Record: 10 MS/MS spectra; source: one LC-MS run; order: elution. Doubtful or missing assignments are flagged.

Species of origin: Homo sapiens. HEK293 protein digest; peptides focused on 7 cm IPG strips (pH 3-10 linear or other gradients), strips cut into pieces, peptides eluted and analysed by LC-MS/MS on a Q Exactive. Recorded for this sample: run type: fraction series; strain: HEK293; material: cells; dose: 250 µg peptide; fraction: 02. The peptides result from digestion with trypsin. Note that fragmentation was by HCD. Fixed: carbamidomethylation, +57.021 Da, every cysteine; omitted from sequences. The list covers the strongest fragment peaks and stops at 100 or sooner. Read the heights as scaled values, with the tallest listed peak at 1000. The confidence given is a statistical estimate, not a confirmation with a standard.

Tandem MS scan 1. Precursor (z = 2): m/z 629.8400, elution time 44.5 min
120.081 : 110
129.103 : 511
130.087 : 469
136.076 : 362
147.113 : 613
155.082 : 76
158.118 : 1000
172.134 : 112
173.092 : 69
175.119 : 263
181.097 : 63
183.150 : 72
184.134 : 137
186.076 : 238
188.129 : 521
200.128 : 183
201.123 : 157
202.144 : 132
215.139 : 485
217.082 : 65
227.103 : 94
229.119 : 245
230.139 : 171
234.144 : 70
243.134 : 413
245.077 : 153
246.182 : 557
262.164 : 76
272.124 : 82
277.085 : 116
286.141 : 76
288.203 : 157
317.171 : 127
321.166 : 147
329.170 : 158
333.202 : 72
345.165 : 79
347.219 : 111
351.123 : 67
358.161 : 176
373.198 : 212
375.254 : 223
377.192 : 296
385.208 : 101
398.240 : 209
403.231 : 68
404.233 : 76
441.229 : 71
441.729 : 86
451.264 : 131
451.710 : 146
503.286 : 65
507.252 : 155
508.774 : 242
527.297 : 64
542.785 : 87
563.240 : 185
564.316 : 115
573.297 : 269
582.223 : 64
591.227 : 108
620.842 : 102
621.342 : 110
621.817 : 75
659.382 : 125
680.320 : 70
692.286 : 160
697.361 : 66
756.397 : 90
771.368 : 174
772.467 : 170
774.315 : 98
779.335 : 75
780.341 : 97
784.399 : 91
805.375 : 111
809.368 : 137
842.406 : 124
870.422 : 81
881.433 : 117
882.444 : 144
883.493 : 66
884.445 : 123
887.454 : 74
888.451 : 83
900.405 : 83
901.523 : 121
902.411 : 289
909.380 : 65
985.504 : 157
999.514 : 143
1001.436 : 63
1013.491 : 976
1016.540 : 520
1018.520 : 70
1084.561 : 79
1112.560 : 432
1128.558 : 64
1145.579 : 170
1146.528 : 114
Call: LEDELRQEVK
Confidence: highly likely
Precursor neutral mass: 1257.665 Da
Order taken from the database: none
Explained peaks: 1013.491 (b8); 147.113 (y1); 246.182 (y2); 1016.540 (y8); 129.103 (y1-H2O); 215.139 (a2); 130.087 (y1-NH3); 1112.560 (b9); 243.134 (b2); 573.297 (y9++); 508.774 (y8++); 358.161 (b3); 1145.579 (y9); 772.467 (y6); 507.252 (b8++); 999.514 (y8-NH3); 451.264 (y7++); 659.382 (y5); 884.445 (b7); 901.523 (y7); 621.342 (prec-H2O++ iso1); 620.842 (prec-H2O++); 756.397 (b6); 1084.561 (a9); 883.493 (y7-H2O); 503.286 (y4); 1128.558 (y9-NH3); 527.297 (int ELRQ)

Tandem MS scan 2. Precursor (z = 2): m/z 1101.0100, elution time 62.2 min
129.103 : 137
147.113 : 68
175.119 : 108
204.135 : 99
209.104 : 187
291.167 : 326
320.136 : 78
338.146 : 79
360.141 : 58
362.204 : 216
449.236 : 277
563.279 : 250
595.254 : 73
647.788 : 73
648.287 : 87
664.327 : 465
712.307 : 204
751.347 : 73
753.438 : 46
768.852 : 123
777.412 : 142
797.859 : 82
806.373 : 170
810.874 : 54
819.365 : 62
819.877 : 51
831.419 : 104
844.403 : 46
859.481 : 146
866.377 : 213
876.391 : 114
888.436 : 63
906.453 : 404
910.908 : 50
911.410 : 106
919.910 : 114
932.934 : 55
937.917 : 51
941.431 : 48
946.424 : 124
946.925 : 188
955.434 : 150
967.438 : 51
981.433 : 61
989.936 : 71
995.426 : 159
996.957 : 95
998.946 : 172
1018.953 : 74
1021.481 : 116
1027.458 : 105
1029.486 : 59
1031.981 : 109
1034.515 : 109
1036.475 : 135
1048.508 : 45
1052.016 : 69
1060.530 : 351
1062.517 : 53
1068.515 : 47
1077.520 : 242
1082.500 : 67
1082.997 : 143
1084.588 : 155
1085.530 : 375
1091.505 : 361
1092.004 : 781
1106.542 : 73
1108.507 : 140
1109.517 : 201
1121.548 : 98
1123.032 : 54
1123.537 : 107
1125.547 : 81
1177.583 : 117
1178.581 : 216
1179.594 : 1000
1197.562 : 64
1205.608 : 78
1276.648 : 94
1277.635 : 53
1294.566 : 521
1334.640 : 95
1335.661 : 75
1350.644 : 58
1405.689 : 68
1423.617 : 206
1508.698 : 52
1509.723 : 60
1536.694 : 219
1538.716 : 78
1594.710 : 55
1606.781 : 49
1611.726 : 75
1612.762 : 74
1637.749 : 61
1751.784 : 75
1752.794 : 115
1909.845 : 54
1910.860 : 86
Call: HAEQERDELADEITNSASGK at M+1
Confidence: highly likely
Precursor neutral mass: 2200.005 Da (M+1 peak)
Order taken from the database: Q4-E5
Explained peaks: 1092.004 (prec-NH3++); 1294.566 (b11); 664.327 (y7); 906.453 (y9); 1091.505 (prec-H2O++); 291.167 (y3); 449.236 (y5); 563.279 (y6); 1536.694 (b13); 362.204 (y4); 866.377 (b7); 1423.617 (b12); 712.307 (b12++); 1109.517 (b9 iso1); 946.925 (b17-NH3++); 209.104 (b2); 998.946 (b18++); 995.426 (b8); 955.434 (b17++); 777.412 (y8); 1108.507 (b9); 129.103 (y1-H2O); 946.424 (b17-H2O++); 768.852 (b13++); 1021.481 (y10); 1752.794 (b15 iso1); 919.910 (b16++); 876.391 (b15++); 1031.981 (y19++); 911.410 (b16-H2O++ iso1); 1027.458 (b19++); 204.135 (y2); 1334.640 (y13); 648.287 (b11++ iso1); 1910.860 (b17 iso1); 338.146 (b3); 320.136 (b3-H2O); 1205.608 (y12); 1751.784 (b15); 1018.953 (b19-NH3++); 751.347 (b6); 595.254 (b5); 647.788 (b11++); 989.936 (b18-H2O++); 147.113 (y1); 888.436 (y9-H2O); 1637.749 (b14); 1909.845 (b17); 1508.698 (a13); 910.908 (b16-H2O++)

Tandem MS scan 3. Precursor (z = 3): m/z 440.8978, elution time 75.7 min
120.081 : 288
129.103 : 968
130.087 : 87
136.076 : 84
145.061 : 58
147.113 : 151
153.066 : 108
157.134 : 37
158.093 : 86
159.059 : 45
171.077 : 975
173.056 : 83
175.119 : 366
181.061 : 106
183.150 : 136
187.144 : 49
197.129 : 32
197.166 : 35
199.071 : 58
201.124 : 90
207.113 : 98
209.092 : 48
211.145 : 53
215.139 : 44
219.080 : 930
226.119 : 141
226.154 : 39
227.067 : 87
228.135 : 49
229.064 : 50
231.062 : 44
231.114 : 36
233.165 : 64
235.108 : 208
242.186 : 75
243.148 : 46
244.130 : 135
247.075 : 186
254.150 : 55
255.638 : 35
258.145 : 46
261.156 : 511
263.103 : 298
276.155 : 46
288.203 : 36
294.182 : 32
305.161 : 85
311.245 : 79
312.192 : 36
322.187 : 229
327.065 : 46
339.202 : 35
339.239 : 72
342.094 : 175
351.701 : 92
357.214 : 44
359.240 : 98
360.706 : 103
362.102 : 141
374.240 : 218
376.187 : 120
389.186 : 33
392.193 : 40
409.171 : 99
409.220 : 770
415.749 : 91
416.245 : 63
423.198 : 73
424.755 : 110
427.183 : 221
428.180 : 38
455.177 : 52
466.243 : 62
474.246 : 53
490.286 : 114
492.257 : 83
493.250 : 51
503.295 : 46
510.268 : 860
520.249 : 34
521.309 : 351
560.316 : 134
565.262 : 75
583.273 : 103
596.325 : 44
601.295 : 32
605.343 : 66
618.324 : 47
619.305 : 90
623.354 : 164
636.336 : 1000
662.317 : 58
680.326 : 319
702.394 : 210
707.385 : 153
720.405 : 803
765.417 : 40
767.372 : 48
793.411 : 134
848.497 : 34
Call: EN(deam)DIKPLTSFR
Confidence: almost certain
Precursor neutral mass: 1319.672 Da
Order taken from the database: N2-I4
Explained peaks: 510.268 (y4); 720.405 (y6); 409.220 (y3); 175.119 (y1); 680.326 (b6-H2O); 120.081 (imm. F); 322.187 (y2); 702.394 (y6-H2O); 342.094 (b3-H2O); 623.354 (y5); 793.411 (b7-H2O); 424.755 (y7++); 583.273 (b5-H2O); 360.706 (y6++); 351.701 (y6-H2O++); 415.749 (y7-H2O++); 227.067 (b2-H2O); 158.093 (y1-NH3); 305.161 (y2-NH3); 492.257 (y4-H2O); 339.239 (int IKP); 605.343 (y5-H2O); 416.245 (y7-NH3++); 455.177 (b4-H2O); 357.214 (int DIK); 596.325 (y10++); 392.193 (y3-NH3); 312.192 (int PLT); 255.638 (y4++); 848.497 (y7); 294.182 (int PLT-H2O)

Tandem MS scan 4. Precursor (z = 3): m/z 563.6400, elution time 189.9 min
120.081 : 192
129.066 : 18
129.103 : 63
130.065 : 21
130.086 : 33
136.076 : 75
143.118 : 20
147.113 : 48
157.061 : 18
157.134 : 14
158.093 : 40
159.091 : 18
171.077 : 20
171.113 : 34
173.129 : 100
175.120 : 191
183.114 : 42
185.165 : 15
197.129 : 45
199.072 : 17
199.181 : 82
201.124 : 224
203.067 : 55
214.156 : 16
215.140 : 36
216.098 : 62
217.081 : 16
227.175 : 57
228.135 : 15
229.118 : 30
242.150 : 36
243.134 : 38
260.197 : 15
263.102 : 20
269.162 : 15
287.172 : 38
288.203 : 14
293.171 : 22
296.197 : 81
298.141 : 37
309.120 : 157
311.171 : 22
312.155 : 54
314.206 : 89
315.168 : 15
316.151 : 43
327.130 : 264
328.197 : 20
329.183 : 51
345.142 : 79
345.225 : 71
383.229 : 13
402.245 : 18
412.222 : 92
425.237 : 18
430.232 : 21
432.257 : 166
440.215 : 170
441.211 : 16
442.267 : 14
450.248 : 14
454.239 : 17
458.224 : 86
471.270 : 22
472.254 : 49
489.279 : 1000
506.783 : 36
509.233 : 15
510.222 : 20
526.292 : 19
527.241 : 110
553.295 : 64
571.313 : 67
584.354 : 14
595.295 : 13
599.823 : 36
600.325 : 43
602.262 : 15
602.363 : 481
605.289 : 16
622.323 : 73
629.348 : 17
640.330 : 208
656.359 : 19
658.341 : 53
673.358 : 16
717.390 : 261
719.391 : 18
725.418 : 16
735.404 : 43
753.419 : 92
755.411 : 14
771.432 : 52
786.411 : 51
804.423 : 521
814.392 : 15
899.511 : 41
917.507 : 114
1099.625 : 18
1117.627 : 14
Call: ESQILSLLSDIGSGIR at M+1
Confidence: highly likely
Precursor neutral mass: 1687.898 Da (M+1 peak)
Order taken from the database: E1-S2
Explained peaks: 489.279 (y5); 804.423 (y8); 602.363 (y6); 327.130 (b3-H2O); 717.390 (y7); 201.124 (int LS); 640.330 (b6-H2O); 175.120 (y1); 440.215 (b4-H2O); 432.257 (y4); 917.507 (y9); 173.129 (int LS-CO); 753.419 (b7-H2O); 314.206 (int ILS); 458.224 (b4); 199.181 (int IL-CO); 296.197 (int ILS-H2O); 345.142 (b3); 345.225 (y3); 571.313 (b5); 553.295 (b5-H2O); 216.098 (int SQ); 227.175 (int IL); 203.067 (int SD); 658.341 (b6); 771.432 (b7); 329.183 (int SQI); 786.411 (y8-H2O); 472.254 (y5-NH3); 316.151 (int LSD); 183.114 (int LS-H2O); 158.093 (y1-NH3); 298.141 (int LSD-H2O); 242.150 (int QI); 171.113 (int IG); 229.118 (int DI); 293.171 (y6-NH3++); 471.270 (y5-H2O); 311.171 (int SQI-H2O); 430.232 (a4); 143.118 (int IG-CO); 328.197 (y3-NH3); 199.072 (b2-H2O); 217.081 (b2); 214.156 (int QI-CO); 315.168 (int IGSG); 442.267 (int SQIL); 1117.627 (y11); 288.203 (y2); 450.248 (y9-H2O++); 584.354 (y6-H2O)

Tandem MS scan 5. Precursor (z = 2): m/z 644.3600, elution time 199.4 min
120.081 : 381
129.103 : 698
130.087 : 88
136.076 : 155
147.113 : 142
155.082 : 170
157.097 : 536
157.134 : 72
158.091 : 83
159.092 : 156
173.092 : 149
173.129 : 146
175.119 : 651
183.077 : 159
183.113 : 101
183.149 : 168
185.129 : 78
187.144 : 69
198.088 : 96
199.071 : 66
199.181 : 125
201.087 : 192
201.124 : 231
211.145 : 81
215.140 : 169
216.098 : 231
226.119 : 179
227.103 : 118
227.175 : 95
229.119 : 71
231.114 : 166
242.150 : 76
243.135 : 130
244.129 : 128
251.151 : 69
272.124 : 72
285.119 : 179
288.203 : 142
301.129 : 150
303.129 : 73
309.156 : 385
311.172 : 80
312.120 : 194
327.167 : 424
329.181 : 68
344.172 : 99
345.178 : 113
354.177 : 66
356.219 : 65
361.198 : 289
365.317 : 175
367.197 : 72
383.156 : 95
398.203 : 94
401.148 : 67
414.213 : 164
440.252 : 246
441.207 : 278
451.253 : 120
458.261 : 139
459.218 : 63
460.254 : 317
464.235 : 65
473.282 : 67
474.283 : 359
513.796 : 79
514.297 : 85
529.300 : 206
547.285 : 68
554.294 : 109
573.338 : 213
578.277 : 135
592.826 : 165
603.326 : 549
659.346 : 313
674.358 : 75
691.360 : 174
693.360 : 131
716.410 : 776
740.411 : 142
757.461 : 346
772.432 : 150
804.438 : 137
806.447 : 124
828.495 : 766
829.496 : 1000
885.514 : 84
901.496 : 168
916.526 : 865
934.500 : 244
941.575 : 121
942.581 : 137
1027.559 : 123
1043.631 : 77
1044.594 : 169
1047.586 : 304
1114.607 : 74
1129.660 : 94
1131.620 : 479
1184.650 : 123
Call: (carb)-LSQSLLELWR
Confidence: highly likely
Precursor neutral mass: 1286.705 Da
Order taken from the database: none
Explained peaks: 829.496 (y6); 916.526 (y7); 716.410 (y5); 129.103 (a1); 175.119 (y1); 603.326 (y4); 157.097 (b1); 1131.620 (y9); 474.283 (y3); 361.198 (y2); 441.207 (b4-H2O); 226.119 (b2-H2O); 285.119 (int SQS-H2O); 1044.594 (y8); 159.092 (imm. W); 244.129 (b2); 1027.559 (y8-NH3); 554.294 (b5-H2O); 344.172 (y2-NH3); 514.297 (y8-H2O++ iso1); 158.091 (y1-NH3); 311.172 (int QSL-H2O); 513.796 (y8-H2O++); 303.129 (int SQS); 329.181 (int QSL); 354.177 (b3-H2O); 356.219 (int LLE); 459.218 (b4)

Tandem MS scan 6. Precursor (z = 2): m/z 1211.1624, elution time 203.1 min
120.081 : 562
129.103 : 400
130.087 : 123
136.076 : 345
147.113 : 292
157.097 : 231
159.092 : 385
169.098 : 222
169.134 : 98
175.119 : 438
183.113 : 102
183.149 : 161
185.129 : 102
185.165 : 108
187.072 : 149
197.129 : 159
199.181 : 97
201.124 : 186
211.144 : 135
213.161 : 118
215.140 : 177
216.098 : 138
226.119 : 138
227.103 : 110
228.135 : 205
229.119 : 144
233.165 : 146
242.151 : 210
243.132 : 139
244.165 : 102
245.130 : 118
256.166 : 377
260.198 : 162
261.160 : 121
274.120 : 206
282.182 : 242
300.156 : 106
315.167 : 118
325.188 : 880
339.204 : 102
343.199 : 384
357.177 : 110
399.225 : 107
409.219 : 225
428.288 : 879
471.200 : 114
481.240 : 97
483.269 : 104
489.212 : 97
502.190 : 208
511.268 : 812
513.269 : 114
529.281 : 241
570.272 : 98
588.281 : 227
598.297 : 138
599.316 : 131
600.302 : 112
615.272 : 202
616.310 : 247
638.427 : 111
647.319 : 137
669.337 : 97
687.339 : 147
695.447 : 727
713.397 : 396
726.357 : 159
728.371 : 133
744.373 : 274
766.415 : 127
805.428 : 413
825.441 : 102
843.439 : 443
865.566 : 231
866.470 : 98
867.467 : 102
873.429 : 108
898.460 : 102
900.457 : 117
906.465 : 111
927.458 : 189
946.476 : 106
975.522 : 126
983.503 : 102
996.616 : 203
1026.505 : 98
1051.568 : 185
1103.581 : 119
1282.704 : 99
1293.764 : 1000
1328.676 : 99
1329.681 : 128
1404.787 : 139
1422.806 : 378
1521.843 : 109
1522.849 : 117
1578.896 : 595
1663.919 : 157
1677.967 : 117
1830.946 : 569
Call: (carb)-IVSWSQVGVEPSIMGIGPIPAIK
Confidence: almost certain
Precursor neutral mass: 2420.310 Da
Order taken from the database: P11-I16, P18-I19, P20-A21
Explained peaks: 1293.764 (y13); 325.188 (b3-H2O); 428.288 (y4); 511.268 (b4-H2O); 695.447 (y7); 1578.896 (y16); 843.439 (b7); 129.103 (a1); 159.092 (imm. W); 343.199 (b3); 1422.806 (y14); 256.166 (b2); 147.113 (y1); 744.373 (b6); 616.310 (b5); 282.182 (int IPA); 529.281 (b4); 157.097 (b1); 169.098 (int PA); 274.120 (int SW); 228.135 (int QV); 201.124 (int SI); 260.198 (y2); 183.149 (int PI-CO); 726.357 (b6-H2O); 229.119 (int VE); 1404.787 (y14-H2O); 216.098 (int SQ); 598.297 (b5-H2O); 211.144 (int PI); 130.087 (y1-NH3); 315.167 (int SQV); 245.130 (int IM); 900.457 (b8); 1677.967 (y17); 638.427 (y6); 227.103 (int EP); 185.129 (int AI); 183.113 (int SI-H2O); 489.212 (int SWSQ)

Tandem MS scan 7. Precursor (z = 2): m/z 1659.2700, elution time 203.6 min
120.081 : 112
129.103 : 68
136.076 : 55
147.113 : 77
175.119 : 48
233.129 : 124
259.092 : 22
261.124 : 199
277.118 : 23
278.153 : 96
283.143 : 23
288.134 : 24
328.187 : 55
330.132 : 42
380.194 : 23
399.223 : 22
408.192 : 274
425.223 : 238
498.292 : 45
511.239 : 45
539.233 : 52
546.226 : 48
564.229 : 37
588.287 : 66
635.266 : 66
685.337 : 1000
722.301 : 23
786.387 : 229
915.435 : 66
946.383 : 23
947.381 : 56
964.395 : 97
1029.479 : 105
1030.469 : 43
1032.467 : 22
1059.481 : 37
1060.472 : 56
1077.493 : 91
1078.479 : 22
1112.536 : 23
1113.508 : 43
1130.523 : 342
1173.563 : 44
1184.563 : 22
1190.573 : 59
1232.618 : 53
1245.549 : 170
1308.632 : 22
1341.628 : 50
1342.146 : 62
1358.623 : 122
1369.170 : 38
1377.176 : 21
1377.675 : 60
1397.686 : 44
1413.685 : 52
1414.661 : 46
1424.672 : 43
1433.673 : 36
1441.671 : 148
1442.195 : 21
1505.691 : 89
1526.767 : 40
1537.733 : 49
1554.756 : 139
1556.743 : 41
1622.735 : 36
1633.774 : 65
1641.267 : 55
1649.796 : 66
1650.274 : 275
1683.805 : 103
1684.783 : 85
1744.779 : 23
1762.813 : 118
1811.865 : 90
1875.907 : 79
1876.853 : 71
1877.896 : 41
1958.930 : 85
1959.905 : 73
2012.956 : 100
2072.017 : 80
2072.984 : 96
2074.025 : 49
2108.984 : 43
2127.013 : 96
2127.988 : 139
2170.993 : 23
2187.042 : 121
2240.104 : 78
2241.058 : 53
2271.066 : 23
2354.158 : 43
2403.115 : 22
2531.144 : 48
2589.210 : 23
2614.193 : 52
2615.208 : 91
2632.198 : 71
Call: ASFEEASNQLINHIEQFLDTNETPYFMK at M+1
Confidence: highly likely
Precursor neutral mass: 3316.525 Da (M+1 peak)
Order taken from the database: A1-E5, N8-Q9
Explained peaks: 685.337 (y5); 1130.523 (y9); 1650.274 (prec-NH3++); 408.192 (y3-NH3); 425.223 (y3); 786.387 (y6); 261.124 (y2-NH3); 1245.549 (y10); 1441.671 (b13); 1554.756 (b14); 1358.623 (y11); 2187.042 (b19); 1762.813 (y14); 120.081 (imm. F); 1029.479 (y8); 1683.805 (b15); 2012.956 (y16); 964.395 (b9); 2127.013 (y17); 278.153 (y2); 1077.493 (b10); 2615.208 (b23-NH3); 1811.865 (b16); 1505.691 (y12); 1958.930 (b17); 2072.017 (b18); 1875.907 (y15); 2240.104 (y18); 147.113 (y1); 2632.198 (b23); 129.103 (y1-H2O); 915.435 (y7); 1649.796 (prec-H2O++); 588.287 (y4); 635.266 (b6); 1633.774 (y13); 1377.675 (y23++ iso1); 1190.573 (b11); 947.381 (b9-NH3); 1060.472 (b10-NH3); 136.076 (imm. Y); 1232.618 (y20-NH3++); 539.233 (int PYFM); 1413.685 (a13); 2614.193 (b23-H2O); 1341.628 (y22++); 1537.733 (b14-NH3); 2531.144 (b22); 546.226 (b5-H2O); 1173.563 (b11-NH3); 2108.984 (y17-H2O); 1113.508 (y9-NH3); 1424.672 (b13-NH3); 330.132 (int EEA); 1526.767 (a14); 1059.481 (b10-H2O); 564.229 (b5); 288.134 (b3-H2O); 380.194 (int HIE); 2271.066 (b20-NH3); 946.383 (b9-H2O); 277.118 (int FE); 1744.779 (y14-H2O); 722.301 (b7); 259.092 (int EE); 1377.176 (y23++)

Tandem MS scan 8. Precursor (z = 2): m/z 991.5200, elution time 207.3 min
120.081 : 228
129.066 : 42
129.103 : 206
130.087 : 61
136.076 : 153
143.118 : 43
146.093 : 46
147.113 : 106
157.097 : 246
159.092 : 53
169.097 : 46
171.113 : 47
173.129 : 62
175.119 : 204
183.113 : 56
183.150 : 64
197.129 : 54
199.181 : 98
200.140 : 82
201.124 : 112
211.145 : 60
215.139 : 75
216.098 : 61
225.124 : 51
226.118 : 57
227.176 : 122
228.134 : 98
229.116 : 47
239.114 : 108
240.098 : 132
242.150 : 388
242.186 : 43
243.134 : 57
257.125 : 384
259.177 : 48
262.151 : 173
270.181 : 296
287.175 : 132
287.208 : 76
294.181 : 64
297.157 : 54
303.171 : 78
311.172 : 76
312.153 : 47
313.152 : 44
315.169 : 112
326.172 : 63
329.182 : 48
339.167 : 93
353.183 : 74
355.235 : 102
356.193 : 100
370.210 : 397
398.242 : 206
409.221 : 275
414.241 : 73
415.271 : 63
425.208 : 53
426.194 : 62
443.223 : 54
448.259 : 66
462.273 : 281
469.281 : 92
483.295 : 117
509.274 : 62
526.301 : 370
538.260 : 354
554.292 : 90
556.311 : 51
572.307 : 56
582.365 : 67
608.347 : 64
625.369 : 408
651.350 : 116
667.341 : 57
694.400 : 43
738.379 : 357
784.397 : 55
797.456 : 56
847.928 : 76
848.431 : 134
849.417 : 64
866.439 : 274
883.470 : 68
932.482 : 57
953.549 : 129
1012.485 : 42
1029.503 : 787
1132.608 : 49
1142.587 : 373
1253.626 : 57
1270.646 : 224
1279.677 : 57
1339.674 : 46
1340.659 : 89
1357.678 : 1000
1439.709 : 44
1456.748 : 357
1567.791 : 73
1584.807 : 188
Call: (carb)-LLQQVSQIYQSIEFSR
Confidence: almost certain
Precursor neutral mass: 1981.025 Da
Order taken from the database: none
Explained peaks: 1357.678 (y11); 1029.503 (y8); 625.369 (b5); 370.210 (int LQQ); 242.150 (int LQ); 257.125 (int QQ); 1142.587 (y9); 526.301 (b4); 738.379 (y6); 1456.748 (y12); 538.260 (y4); 270.181 (b2); 409.221 (y3); 866.439 (y7); 157.097 (b1); 120.081 (imm. F); 1270.646 (y10); 129.103 (a1); 398.242 (b3); 175.119 (y1); 1584.807 (y13); 262.151 (y2); 136.076 (imm. Y); 848.431 (y7-H2O); 953.549 (b8); 651.350 (y5); 315.169 (int QVS); 201.124 (int SI); 356.193 (int QQV); 228.134 (int QV); 469.281 (int LQQV); 1340.659 (y11-NH3); 200.140 (int QV-CO); 311.172 (int SQI-H2O); 847.928 (y14-H2O++); 215.139 (int IE-CO); 1567.791 (y13-NH3); 608.347 (b5-NH3); 849.417 (y7-NH3); 173.129 (int SI-CO); 509.274 (b4-NH3); 216.098 (int SQ); 1253.626 (y10-NH3); 243.134 (int IE); 183.113 (int SI-H2O); 784.397 (y13-NH3++); 443.223 (int QQVS); 297.157 (int QVS-H2O); 225.124 (int IE-H2O); 329.182 (int SQI); 1339.674 (y11-H2O); 1439.709 (y12-NH3); 242.186 (a2); 1012.485 (y8-NH3)

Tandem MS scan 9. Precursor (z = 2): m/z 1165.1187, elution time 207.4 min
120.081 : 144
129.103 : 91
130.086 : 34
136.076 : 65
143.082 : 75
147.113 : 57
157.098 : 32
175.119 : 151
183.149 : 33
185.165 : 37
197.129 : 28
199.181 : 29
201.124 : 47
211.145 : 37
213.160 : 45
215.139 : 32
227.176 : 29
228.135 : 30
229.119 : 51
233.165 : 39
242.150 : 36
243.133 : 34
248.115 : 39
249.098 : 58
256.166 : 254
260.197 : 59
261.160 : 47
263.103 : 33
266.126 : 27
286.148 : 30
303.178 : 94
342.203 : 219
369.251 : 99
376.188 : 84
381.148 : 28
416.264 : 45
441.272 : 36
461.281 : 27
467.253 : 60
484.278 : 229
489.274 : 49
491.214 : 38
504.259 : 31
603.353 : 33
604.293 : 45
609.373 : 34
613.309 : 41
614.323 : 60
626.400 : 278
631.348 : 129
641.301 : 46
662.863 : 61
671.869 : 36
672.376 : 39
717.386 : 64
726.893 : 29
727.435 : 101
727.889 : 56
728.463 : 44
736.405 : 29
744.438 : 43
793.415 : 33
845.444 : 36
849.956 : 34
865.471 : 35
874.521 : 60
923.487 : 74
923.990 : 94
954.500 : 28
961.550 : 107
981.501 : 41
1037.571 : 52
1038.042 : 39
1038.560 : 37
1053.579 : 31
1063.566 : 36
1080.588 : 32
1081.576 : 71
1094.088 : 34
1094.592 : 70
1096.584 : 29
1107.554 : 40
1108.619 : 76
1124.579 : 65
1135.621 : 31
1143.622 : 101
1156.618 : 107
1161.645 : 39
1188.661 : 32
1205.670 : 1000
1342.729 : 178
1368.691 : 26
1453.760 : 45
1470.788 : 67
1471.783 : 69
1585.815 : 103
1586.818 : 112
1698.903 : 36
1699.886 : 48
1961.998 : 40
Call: (carb)-VLLDFLDQHPFSFTPLIQR
Confidence: almost certain
Precursor neutral mass: 2328.223 Da
Order taken from the database: F13-T14, P15-L16
Explained peaks: 1205.670 (y10); 626.400 (y5); 256.166 (b2); 484.278 (b4); 342.203 (int LLD); 1342.729 (y11); 175.119 (y1); 120.081 (imm. F); 631.348 (b5); 1586.818 (y13 iso1); 961.550 (y8); 1156.618 (prec-NH3++); 1585.815 (y13); 369.251 (b3); 303.178 (y2); 923.990 (y15++ iso1); 376.188 (int LDF); 1108.619 (y9); 143.082 (b1); 923.487 (y15++); 1094.592 (y18++ iso1); 1471.783 (y12 iso1); 1470.788 (y12); 1124.579 (b9); 662.863 (y11-H2O++); 874.521 (y7); 229.119 (int LD); 489.274 (int LLDF); 201.124 (int LD-CO); 261.160 (int FL); 1453.760 (y12-NH3); 416.264 (y3); 744.438 (b6); 1107.554 (b9-NH3); 672.376 (y11++ iso1); 233.165 (int FL-CO); 491.214 (int DFLD); 211.145 (int PL); 671.869 (y11++); 1698.903 (y14); 242.150 (int IQ); 609.373 (y5-NH3); 849.956 (y14++); 1094.088 (y18++); 263.103 (int DF); 183.149 (int PL-CO); 603.353 (a5); 793.415 (y13++); 286.148 (y2-NH3); 726.893 (y12-H2O++); 199.181 (int LL-CO); 227.176 (int LL); 1096.584 (a9); 266.126 (int QH); 1368.691 (b11)

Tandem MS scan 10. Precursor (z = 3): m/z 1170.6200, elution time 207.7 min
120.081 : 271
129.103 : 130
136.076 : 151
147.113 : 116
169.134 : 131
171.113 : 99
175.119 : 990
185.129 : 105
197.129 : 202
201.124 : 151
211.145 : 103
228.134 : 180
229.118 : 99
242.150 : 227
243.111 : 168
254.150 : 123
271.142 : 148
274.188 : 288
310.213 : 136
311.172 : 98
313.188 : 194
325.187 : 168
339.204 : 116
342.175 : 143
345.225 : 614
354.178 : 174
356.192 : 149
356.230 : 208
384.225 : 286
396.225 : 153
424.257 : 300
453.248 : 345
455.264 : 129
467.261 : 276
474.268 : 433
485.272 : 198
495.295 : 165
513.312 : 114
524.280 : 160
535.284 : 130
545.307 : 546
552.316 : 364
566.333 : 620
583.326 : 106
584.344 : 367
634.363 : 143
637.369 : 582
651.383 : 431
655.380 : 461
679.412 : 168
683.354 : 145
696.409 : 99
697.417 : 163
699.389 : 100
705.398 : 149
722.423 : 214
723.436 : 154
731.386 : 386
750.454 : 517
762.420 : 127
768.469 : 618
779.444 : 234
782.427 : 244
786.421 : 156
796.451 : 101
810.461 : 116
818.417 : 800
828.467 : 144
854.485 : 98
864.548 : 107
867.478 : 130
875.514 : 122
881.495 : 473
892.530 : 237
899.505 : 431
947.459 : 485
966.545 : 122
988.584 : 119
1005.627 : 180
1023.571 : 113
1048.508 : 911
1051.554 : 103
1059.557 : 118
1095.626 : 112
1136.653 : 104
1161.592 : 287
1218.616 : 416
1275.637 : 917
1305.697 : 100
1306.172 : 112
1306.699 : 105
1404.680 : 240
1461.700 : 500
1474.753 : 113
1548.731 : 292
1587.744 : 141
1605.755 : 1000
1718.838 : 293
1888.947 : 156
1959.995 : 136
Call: AAAGLTVALMPVLNQVAGLLGSGEGGLTESWAEAVR at M+1
Confidence: more likely than not
Other candidates: AAAGLTVALMPVLN(deam)QVAGLLGSGEGGLTESWAEAVR, less likely
Precursor neutral mass: 3508.838 Da (M+1 peak)
Explained peaks (top candidate): 1605.755 (y16); 175.119 (y1); 1275.637 (y12); 1048.508 (y9); 818.417 (y7); 566.333 (b7-H2O); 768.469 (b9); 345.225 (y3); 637.369 (b8-H2O); 545.307 (y5); 750.454 (b9-H2O); 1461.700 (y14); 947.459 (y8); 881.495 (b10-H2O); 655.380 (b8); 474.268 (y4); 899.505 (b10); 651.383 (int PVLNQV); 1218.616 (y11); 731.386 (y6); 584.344 (b7); 552.316 (int PVLNQ); 424.257 (int PVLN); 1718.838 (y17); 1548.731 (y15); 274.188 (y2); 1161.592 (y10); 384.225 (b5); 467.261 (b6-H2O); 1404.680 (y13); 242.150 (int AGL); 356.230 (a5); 197.129 (int PV); 485.272 (b6); 313.188 (int AAGL); 228.134 (int LN); 243.111 (int NQ); 1888.947 (y19); 201.124 (int TV); 356.192 (int LNQ); 271.142 (b4); 1587.744 (y16-H2O); 310.213 (int PVL); 1959.995 (y20); 169.134 (int PV-CO); 455.264 (int VLNQ); 1095.626 (b12); 185.129 (int AL); 171.113 (int GL)